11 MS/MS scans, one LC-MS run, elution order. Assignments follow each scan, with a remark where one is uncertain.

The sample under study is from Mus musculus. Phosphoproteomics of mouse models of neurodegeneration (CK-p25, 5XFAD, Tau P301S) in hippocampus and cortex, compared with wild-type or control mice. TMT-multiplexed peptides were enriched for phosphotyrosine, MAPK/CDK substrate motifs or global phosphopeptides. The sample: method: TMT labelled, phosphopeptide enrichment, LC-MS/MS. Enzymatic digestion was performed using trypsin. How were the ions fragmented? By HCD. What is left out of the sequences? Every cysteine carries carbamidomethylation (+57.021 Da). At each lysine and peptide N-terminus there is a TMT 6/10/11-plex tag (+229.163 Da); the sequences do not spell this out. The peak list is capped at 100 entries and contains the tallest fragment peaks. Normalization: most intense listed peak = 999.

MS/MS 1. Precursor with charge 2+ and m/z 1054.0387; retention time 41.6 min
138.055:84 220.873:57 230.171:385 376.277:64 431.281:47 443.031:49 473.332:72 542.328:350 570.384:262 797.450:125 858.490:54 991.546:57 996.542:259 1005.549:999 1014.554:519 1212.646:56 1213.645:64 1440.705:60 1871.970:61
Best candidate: SRS[Phospho]PGTPAGEGSGSPPK
Probability: 55%
Runners-up: SRSPGT[Phospho]PAGEGSGSPPK (confidence 25%); S[Phospho]RSPGTPAGEGSGSPPK (confidence 5%)
The site of the modification is ambiguous.
What each peak is (top candidate):
230.171 tag ion
542.328 b3-H3PO4
570.384 y3
797.450 b6-H3PO4
473.332 y2
376.277 y1
1213.645 y11 13C
1212.646 y11
858.490 y7

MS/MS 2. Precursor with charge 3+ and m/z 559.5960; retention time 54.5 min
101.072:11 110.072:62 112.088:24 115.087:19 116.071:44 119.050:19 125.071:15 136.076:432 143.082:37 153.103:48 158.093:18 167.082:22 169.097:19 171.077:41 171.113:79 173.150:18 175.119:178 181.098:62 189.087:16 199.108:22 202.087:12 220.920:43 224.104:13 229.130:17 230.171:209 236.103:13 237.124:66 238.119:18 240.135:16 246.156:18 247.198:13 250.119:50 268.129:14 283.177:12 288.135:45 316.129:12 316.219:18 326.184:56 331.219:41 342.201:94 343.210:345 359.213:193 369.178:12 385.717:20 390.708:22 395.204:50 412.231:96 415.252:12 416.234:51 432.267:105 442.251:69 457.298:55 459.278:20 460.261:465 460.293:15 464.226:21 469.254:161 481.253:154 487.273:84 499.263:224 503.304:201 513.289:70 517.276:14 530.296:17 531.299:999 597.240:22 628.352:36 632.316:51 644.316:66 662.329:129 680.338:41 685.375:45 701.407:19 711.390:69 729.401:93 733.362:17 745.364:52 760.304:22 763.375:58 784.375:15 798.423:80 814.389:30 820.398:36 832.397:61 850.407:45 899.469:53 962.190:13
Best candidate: ETAPTSTYSS[Phospho]PAR
Probability: 95%
Precursor error: +0.3 ppm
What each peak is:
531.299 b3
460.261 b2
136.076 immonium Y
343.210 y3
499.263 y5-H3PO4
230.171 tag ion
503.304 a3
359.213 b1
175.119 y1
662.329 y6-H3PO4
432.267 a2
412.231 y4-H3PO4
729.401 b5
798.423 b6-H2O
171.113 int(PT-CO)
513.289 b3-H2O
442.251 b2-H2O
711.390 b5-H2O
181.098 int(PT-H2O)
763.375 y7-H3PO4
326.184 y3-NH3
899.469 b7-H2O
850.407 y8-H3PO4
171.077 int(TS-H2O)
331.219 a1
628.352 b4
112.088 immonium R-NH3
760.304 y6
199.108 int(PT)
597.240 y5
701.407 a5
169.097 int(AP)
246.156 y2
158.093 y1-NH3
229.130 y2-NH3
189.087 int(TS)

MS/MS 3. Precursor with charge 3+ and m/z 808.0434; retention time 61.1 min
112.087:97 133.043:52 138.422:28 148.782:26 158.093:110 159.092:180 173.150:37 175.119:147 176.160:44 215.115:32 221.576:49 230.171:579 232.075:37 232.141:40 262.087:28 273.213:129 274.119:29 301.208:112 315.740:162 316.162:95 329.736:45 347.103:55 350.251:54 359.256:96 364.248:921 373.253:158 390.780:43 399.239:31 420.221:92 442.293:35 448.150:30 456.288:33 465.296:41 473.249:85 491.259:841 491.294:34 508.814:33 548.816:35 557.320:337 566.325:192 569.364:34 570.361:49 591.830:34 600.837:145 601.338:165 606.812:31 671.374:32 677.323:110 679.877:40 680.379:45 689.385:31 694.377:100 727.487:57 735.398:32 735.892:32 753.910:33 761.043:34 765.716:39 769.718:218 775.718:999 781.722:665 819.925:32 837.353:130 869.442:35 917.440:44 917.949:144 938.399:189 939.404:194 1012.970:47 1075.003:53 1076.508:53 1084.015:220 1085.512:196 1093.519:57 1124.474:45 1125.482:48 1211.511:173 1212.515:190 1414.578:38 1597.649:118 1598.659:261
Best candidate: AKS[Phospho]PSSDSWTCADASTGR
Probability: 90%
Precursor error: +1.9 ppm
What each peak is:
364.248 b3-H3PO4 2+
491.259 y5
230.171 tag ion
557.320 b7-H3PO4 2+
939.404 y9 13C
1212.515 y11 13C
938.399 y9
159.092 immonium W
1211.511 y11
601.338 b8-H3PO4 2+ 13C
175.119 y1
600.837 b8-H3PO4 2+
837.353 y8
273.213 a1
1597.649 y15
301.208 b1
677.323 y7
158.093 y1-NH3
112.087 immonium R-NH3
316.162 y3-NH3
420.221 y4
473.249 y5-H2O
727.487 b3-H3PO4
347.103 int(CAD)
133.043 immonium C(cam)
1125.482 y10 13C
329.736 b2 2+
1124.474 y10
917.440 b13-H3PO4 2+
232.141 y2
232.075 int(CA)
456.288 b5-H3PO4 2+
215.115 y2-NH3
448.150 int(TCAD)
274.119 int(SW)
262.087 int(TC)

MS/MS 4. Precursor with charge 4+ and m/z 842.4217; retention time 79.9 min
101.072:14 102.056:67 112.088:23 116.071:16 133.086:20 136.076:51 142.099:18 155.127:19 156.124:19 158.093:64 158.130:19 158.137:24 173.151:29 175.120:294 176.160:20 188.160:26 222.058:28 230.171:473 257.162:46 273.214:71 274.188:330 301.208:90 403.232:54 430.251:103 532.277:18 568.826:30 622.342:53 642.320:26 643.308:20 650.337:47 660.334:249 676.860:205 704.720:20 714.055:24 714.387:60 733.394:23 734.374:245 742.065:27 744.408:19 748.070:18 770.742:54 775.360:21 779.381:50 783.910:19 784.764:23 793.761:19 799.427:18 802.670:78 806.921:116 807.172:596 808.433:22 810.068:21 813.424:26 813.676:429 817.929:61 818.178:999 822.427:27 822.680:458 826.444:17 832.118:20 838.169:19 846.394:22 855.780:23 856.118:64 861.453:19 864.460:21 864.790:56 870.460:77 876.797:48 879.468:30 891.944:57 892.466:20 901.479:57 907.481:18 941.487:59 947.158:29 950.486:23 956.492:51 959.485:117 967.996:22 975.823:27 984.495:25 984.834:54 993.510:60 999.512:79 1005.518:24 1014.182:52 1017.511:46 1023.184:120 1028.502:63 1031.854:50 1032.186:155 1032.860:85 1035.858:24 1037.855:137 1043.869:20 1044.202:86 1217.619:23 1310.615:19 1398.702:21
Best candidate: AEGYEKTDDVSEKTS[Phospho]LADQEEVR
Probability: 90%
Runners-up: AEGYEKTDDVSEKT[Phospho]SLADQEEVR (confidence 10%)
The site of the modification is ambiguous.
Precursor error: +2.8 ppm
What each peak is (top candidate):
230.171 tag ion
274.188 y2
175.120 y1
660.334 y5
734.374 b9 2+
676.860 b8 2+
959.485 y8
430.251 b2
301.208 b1
273.214 a1
102.056 immonium E
158.093 y1-NH3
1028.502 y9-H3PO4
817.929 parent-H3PO4 4+
714.387 b13 3+ 13C
891.944 b12 2+
901.479 y14-H3PO4 2+
403.232 y3
622.342 a4
136.076 immonium Y
779.381 b5
650.337 b4
257.162 y2-NH3
568.826 b6 2+
642.320 y5-H2O
714.055 b13 3+
112.088 immonium R-NH3
846.394 y7
808.433 y12-H3PO4 2+
775.360 y6
643.308 y5-NH3
783.910 b10 2+
838.169 parent-NH3 4+
532.277 y4
101.072 immonium Q

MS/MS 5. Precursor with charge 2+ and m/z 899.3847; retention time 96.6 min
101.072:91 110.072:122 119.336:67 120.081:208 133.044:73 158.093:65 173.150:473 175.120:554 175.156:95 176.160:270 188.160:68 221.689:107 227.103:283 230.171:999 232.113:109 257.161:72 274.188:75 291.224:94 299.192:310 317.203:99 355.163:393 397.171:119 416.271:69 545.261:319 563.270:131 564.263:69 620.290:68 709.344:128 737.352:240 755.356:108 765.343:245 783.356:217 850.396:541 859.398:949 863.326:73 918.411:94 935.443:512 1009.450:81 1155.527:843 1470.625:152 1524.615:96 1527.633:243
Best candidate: S[Phospho]MDGYPEQFCVR
Probability: 99%
Precursor error: +4.6 ppm
What each peak is:
230.171 tag ion
1155.527 y9
175.120 y1
850.396 parent-H3PO4 2+
935.443 y7
355.163 int(PEQ)
545.261 b3-H3PO4
765.343 b5-H3PO4
120.081 immonium F
709.344 y5
397.171 b1
918.411 y7-NH3
101.072 immonium Q
274.188 y2
863.326 b5
133.044 immonium C(cam)
257.161 y2-NH3
564.263 y4-NH3
158.093 y1-NH3

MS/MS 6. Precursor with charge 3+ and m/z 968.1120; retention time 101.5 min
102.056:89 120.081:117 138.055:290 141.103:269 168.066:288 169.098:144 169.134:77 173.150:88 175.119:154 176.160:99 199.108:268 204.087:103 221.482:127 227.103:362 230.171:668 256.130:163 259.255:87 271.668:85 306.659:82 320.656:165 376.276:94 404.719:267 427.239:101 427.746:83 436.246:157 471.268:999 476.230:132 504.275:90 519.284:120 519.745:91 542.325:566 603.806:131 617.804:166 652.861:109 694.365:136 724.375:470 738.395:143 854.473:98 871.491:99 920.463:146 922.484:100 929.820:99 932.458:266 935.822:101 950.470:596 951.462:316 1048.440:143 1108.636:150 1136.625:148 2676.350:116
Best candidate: SRS[Phospho]PVDSPVPASM[Oxidation]FAPEPSS[Phospho]PGAAR
Probability: 60%
Runners-up: SRS[Phospho]PVDSPVPASM[Oxidation]FAPEPS[Phospho]SPGAAR (confidence 15%); S[Phospho]RSPVDSPVPASM[Oxidation]FAPEPSS[Phospho]PGAAR (confidence 10%)
The site of the modification is ambiguous.
What each peak is (top candidate):
471.268 y5
230.171 tag ion
950.470 y10-H3PO4
542.325 b3-H3PO4
724.375 y8-H3PO4
227.103 int(PE)
951.462 b6
141.103 int(PA-CO)
199.108 int(PE-CO)
617.804 b9 2+
320.656 b3 2+
256.130 int(PAS)
175.119 y1
1136.625 b9-H3PO4
169.098 int(PA)
1048.440 y10
476.230 b6 2+
519.284 b8-H3PO4 2+
120.081 immonium F
652.861 b11-H3PO4 2+
427.239 b6-H3PO4 2+
519.745 b7 2+
102.056 immonium E
271.668 b3-H3PO4 2+

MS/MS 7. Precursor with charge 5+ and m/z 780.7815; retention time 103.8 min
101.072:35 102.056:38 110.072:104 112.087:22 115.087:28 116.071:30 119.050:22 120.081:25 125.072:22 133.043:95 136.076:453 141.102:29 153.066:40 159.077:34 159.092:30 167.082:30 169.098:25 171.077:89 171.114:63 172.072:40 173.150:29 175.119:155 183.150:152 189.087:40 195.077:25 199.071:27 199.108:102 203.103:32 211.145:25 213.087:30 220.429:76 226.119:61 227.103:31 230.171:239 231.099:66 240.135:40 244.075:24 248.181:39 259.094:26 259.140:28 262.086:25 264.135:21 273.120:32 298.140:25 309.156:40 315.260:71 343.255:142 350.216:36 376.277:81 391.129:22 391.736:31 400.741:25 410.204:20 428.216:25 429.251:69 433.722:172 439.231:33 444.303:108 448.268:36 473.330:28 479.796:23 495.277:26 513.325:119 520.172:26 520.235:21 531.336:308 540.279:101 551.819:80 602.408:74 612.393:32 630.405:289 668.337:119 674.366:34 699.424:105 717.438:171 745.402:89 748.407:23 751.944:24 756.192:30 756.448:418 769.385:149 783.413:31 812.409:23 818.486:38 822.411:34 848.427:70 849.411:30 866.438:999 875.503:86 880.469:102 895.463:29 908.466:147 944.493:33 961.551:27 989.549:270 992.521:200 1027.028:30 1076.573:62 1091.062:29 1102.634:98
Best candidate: ITSVSTGNLCTEEQS[Phospho]PPPRPEAYPIPTQTYTR
Probability: 98%
Precursor error: +1.5 ppm
What each peak is:
866.438 y7
136.076 immonium Y
531.336 b3
630.405 b4
989.549 b8
230.171 tag ion
992.521 y17 2+
433.722 y7 2+
717.438 b5
175.119 y1
183.150 int(PI-CO)
769.385 y6
343.255 b1
513.325 b3-H2O
668.337 y5
444.303 b2
699.424 b5-H2O
199.108 int(PT)
540.279 y4
1102.634 b9
133.043 immonium C(cam)
171.077 int(TS-H2O)
875.503 b7
602.408 a4
315.260 a1
848.427 y7-H2O
231.099 int(TE)
171.114 int(PT-CO)
1076.573 y9
172.072 int(GN)
189.087 int(TS)
102.056 immonium E
818.486 b6
448.268 int(PPPR)
101.072 immonium Q
674.366 int(PPPRPE)
159.077 int(TG)
439.231 y3
203.103 int(TE-CO)
273.120 int(TGN)
612.393 b4-H2O
227.103 int(PE)
1027.028 y18-H3PO4 2+
213.087 int(TE-H2O)
849.411 y7-NH3
895.463 y15 2+
1091.062 y19-H3PO4 2+
259.140 y2-NH3
961.551 a8
259.094 int(EE)
520.172 int(CTEE)
262.086 int(CT)
298.140 int(PEA)
211.145 int(PI)
428.216 int(PTQT)
244.075 int(CT-H2O)
391.129 int(CTE)
112.087 immonium R-NH3

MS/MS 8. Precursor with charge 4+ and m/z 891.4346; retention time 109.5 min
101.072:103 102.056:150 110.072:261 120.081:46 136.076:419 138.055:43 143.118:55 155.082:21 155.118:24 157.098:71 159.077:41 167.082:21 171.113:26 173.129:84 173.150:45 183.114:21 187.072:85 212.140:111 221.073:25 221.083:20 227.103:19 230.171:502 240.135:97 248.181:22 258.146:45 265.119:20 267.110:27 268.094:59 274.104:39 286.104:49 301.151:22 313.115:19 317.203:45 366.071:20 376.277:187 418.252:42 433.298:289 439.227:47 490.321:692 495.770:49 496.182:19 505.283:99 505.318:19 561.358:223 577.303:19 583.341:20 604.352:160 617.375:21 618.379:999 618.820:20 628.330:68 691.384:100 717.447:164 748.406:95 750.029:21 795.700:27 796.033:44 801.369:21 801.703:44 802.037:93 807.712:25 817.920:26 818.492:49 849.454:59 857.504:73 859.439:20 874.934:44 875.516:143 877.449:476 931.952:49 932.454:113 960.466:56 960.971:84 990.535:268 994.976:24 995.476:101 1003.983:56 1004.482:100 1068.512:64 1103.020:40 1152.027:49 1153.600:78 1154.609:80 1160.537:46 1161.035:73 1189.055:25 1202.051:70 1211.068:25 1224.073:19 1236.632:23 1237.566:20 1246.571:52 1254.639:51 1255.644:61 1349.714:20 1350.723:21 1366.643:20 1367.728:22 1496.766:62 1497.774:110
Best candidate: STSVSGEIYTLEHNDGSQS[Phospho]DTAVGTVGAGGK
Probability: 40%
Runners-up: STSVSGEIYTLEHNDGSQSDT[Phospho]AVGTVGAGGK (confidence 40%); STSVSGEIYTLEHNDGS[Phospho]QSDTAVGTVGAGGK (confidence 15%)
The site of the modification is ambiguous.
What each peak is (top candidate):
618.379 y5
490.321 y3
230.171 tag ion
877.449 b7
136.076 immonium Y
433.298 y2
990.535 b8
110.072 immonium H
561.358 y4
376.277 y1
717.447 y6
604.352 b4
102.056 immonium E
875.516 y8
1497.774 b12 13C
101.072 immonium Q
995.476 b17-NH3 2+
691.384 b5
1004.482 b17 2+ 13C
505.283 b3
240.135 int(VGT-H2O)
748.406 b6
187.072 int(GE)
960.971 b16 2+ 13C
1154.609 b9 13C
1153.600 b9
857.504 y8-H2O
157.098 int(VG)
1496.766 b12
1255.644 b10 13C
849.454 a7
960.466 b16 2+
1003.983 b17 2+
143.118 int(AV-CO)
1254.639 b10
931.952 b15 2+
818.492 y7
258.146 int(VGT)
317.203 b1
418.252 b2
159.077 int(GT)
274.104 int(SGE)
267.110 int(EH)
171.113 int(AV)
994.976 b17-H2O 2+
1236.632 b10-H2O
1367.728 b11
1350.723 b11-H2O 13C
265.119 int(YT)
859.439 b7-H2O
1349.714 b11-H2O
496.182 int(EHND)

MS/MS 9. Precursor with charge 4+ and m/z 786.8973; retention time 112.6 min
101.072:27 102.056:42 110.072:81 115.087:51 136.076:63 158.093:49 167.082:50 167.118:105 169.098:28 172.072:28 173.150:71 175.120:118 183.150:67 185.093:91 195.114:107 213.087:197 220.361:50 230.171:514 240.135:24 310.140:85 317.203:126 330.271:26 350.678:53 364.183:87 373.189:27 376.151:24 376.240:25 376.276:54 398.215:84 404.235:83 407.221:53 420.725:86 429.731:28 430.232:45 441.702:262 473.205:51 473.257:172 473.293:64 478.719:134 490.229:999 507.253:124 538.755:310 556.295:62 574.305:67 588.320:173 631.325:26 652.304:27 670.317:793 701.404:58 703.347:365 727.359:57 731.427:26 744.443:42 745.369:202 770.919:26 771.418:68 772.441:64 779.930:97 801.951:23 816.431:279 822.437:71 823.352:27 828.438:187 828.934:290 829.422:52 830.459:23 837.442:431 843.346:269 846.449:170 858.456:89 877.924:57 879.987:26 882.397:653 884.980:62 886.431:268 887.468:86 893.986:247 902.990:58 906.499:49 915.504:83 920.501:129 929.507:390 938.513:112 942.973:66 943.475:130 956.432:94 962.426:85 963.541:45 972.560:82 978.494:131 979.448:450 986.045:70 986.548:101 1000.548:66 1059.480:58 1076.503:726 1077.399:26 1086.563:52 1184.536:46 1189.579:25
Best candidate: SSS[Phospho]TGNLLDKDDLALPPPDYGTSSR
Probability: 75%
Runners-up: SSST[Phospho]GNLLDKDDLALPPPDYGTSSR (confidence 15%)
The site of the modification is ambiguous.
What each peak is (top candidate):
490.229 y9 2+
670.317 y6
1076.503 y10
882.397 y8
230.171 tag ion
979.448 y9
837.442 b12-H3PO4 2+
929.507 b14-H3PO4 2+
703.347 int(DKDD)
538.755 y10 2+
843.346 b6
886.431 b12 2+
441.702 y8 2+
893.986 b13-H3PO4 2+
745.369 b6-H3PO4
213.087 int(PD)
588.320 int(DKD)
473.257 b3-H3PO4
978.494 b14 2+
943.475 b13 2+ 13C
317.203 b1
507.253 y5
175.120 y1
195.114 int(PP)
167.118 int(PP-CO)
986.548 b15-H3PO4 2+ 13C
779.930 b11-H3PO4 2+
956.432 b7
185.093 int(PD-CO)
858.456 b7-H3PO4
962.426 y9-NH3
310.140 int(PPD)
404.235 b2
986.045 b15-H3PO4 2+
574.305 b4-H3PO4
942.973 b13 2+
473.293 int(DK)
136.076 immonium Y
1059.480 y10-NH3
701.404 int(LDKD)
877.924 b12-NH3 2+
1086.563 b9-H3PO4
473.205 int(PPDY)
158.093 y1-NH3
1184.536 b9
172.072 int(GN)
652.304 y6-H2O
631.325 b5-H3PO4
376.240 a2
1189.579 y11
376.151 int(PDY)

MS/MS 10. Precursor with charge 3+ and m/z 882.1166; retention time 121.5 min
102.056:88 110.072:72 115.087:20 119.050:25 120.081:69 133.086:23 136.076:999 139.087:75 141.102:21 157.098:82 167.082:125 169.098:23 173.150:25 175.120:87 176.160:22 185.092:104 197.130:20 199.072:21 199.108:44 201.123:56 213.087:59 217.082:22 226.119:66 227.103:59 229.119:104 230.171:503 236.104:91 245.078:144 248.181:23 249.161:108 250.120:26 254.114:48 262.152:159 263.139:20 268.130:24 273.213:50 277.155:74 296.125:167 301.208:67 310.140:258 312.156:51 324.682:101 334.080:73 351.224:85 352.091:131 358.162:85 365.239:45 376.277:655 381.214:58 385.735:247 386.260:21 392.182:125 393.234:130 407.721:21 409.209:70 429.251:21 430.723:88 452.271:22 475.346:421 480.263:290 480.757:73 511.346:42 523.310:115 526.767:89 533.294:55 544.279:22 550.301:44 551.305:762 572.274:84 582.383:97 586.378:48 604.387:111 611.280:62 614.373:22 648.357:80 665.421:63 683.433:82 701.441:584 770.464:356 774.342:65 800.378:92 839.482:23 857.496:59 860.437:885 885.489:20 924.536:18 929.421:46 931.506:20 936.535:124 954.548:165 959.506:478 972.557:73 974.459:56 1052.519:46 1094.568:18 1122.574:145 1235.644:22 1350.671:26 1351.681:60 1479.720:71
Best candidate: YSAPPDVYLDEIPSS[Phospho]PEVK
Probability: 99%
Precursor error: +5.8 ppm
What each peak is:
136.076 immonium Y
860.437 b6
551.305 b3
376.277 y1
701.441 y4
230.171 tag ion
959.506 b7
475.346 y2
770.464 y5-H3PO4
480.263 b2
310.140 int(PPD)
385.735 y5-H3PO4 2+
954.548 y7-H3PO4
1122.574 b8
245.078 int(DE)
352.091 int(PSS[Phospho])
393.234 b1
167.082 int(PS-H2O)
392.182 int(YLD)
523.310 a3
604.387 y3
249.161 int(YL-CO)
185.092 int(PS)
229.119 int(LD)
526.767 y7 2+
102.056 immonium E
351.224 y4 2+
358.162 int(LDE)
572.274 int(PPDVY)
157.098 int(PS-CO)
683.433 y4-H2O
648.357 b4
277.155 int(YL)
334.080 int(PSS[Phospho]-H2O)
1479.720 b11
409.209 int(PPDV)
213.087 int(PD)
227.103 int(PE)
857.496 y6-H3PO4
201.123 int(LD-CO)
533.294 b3-H2O
312.156 int(PDV)
586.378 y3-H2O
1052.519 y7
365.239 a1
199.108 int(PE-CO)
1350.671 b10
169.098 int(AP)
217.082 int(DE-CO)
452.271 a2
1235.644 b9
141.102 int(AP-CO)
429.251 y6-H3PO4 2+
931.506 a7
263.139 int(VY)
1094.568 a8

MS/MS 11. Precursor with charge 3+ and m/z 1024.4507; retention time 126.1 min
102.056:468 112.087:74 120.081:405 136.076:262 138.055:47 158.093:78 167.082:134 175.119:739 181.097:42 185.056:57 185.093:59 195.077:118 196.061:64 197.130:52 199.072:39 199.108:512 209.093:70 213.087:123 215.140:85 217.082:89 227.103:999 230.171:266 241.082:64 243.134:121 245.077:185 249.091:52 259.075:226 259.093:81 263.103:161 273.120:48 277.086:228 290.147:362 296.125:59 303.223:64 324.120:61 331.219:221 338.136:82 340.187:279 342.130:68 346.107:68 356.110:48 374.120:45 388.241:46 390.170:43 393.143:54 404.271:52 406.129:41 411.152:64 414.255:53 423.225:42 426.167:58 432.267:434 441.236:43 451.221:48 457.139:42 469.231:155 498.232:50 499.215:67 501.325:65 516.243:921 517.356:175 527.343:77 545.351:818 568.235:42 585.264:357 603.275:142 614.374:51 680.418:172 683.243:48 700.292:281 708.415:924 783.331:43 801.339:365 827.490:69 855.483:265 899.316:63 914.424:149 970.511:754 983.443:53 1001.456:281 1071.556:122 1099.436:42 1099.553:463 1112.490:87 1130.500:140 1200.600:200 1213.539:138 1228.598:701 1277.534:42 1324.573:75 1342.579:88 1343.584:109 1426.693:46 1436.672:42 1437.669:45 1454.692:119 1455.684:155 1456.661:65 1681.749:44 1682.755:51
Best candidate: TTLYFDEEPELEM[Oxidation]ESLTDS[Phospho]PEDR
Probability: 99%
Precursor error: +6.8 ppm
What each peak is:
227.103 int(EP)
708.415 b4
516.243 y4
545.351 b3
970.511 b6
175.119 y1
1228.598 b8
199.108 int(EP-CO)
102.056 immonium E
1099.553 b7
432.267 b2
120.081 immonium F
801.339 y7-H3PO4
290.147 y2
585.264 y5-H3PO4
1001.456 y9-H3PO4
700.292 y6-H3PO4
340.187 int(PEL)
230.171 tag ion
855.483 b5
136.076 immonium Y
277.086 int(EM[Oxidation])
259.075 int(EM[Oxidation]-H2O)
331.219 b1
1200.600 a8
245.077 int(DE)
517.356 a3
680.418 a4
263.103 int(FD)
469.231 int(EPEL)
1455.684 b10 13C
914.424 y8-H3PO4
1130.500 y10-H3PO4
1071.556 a7
243.134 int(EL)
1454.692 b10
217.082 int(ES)
215.140 int(TL)
259.093 int(EE)
158.093 y1-NH3
527.343 b3-H2O
112.087 immonium R-NH3
209.093 int(EP-H2O)
827.490 a5
342.130 int(PED)
499.215 y4-NH3
241.082 int(EE-H2O)
303.223 a1
899.316 y7
324.120 int(PED-H2O)
426.167 int(YFD)
414.255 b2-H2O
249.091 int(EM[Oxidation]-CO)
197.130 int(TL-H2O)
404.271 a2
498.232 y4-H2O
273.120 y2-NH3
683.243 y5
356.110 int(DEE-H2O)
1426.693 a10
374.120 int(DEE)
1437.669 b10-H2O 13C
390.170 int(LEM[Oxidation])
1277.534 y11-H3PO4
1099.436 y9
1436.672 b10-H2O
406.129 int(EM[Oxidation]E)
199.072 int(ES-H2O)